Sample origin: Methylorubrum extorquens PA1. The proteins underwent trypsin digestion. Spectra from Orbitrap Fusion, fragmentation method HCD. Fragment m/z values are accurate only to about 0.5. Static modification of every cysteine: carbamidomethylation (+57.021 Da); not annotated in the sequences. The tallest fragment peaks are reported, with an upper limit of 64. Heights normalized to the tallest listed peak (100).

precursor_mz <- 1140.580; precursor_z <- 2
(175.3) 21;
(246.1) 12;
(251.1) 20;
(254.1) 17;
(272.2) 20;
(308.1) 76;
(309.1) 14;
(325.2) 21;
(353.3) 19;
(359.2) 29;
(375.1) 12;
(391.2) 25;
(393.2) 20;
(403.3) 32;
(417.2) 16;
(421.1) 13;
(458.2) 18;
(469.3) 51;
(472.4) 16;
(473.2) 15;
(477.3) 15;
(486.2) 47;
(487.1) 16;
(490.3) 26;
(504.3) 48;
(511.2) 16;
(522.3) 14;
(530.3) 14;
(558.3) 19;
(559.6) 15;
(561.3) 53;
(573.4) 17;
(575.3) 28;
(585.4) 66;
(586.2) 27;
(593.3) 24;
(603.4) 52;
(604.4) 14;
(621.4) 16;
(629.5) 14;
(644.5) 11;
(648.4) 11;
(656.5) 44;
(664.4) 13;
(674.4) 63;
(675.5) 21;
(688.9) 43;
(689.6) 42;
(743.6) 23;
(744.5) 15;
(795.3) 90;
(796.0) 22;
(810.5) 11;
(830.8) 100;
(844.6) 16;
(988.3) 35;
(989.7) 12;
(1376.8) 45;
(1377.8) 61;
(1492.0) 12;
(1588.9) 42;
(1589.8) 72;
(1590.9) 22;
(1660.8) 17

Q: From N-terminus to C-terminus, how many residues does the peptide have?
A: 23 residues in total.

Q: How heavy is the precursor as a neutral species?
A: Multiplying (m/z − 1.00728) by 2 gives a neutral mass of 2279.145 Da.

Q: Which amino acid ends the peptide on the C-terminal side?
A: R, arginine.

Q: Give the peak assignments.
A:
175.3  y1
246.1  y2
251.1  b2
308.1  b3
359.2  y3
393.2  a4
403.3  b4-H2O
421.1  b4
458.2  y4
504.3  b5-H2O
522.3  b5
573.4  y5
593.3  a6
603.4  b6-H2O
604.4  b6-H2O+i
621.4  b6
644.5  y6
664.4  a7
674.4  b7-H2O
675.5  b7-H2O+i
688.9  y14(2+)
743.6  y7
795.3  y16(2+)
830.8  y17(2+)
844.6  y8
988.3  y10
1376.8  y14
1492.0  y15
1588.9  y16

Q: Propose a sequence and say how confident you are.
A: SYGLTVAPDPGSFGSTVADVLAR
Confidence: 99%

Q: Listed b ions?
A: b2, b3, b4, b5 and b6.

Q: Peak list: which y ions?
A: y1, y2, y3, y4, y5, y6, y7, y8, y10, y14, y15, y16 and y17.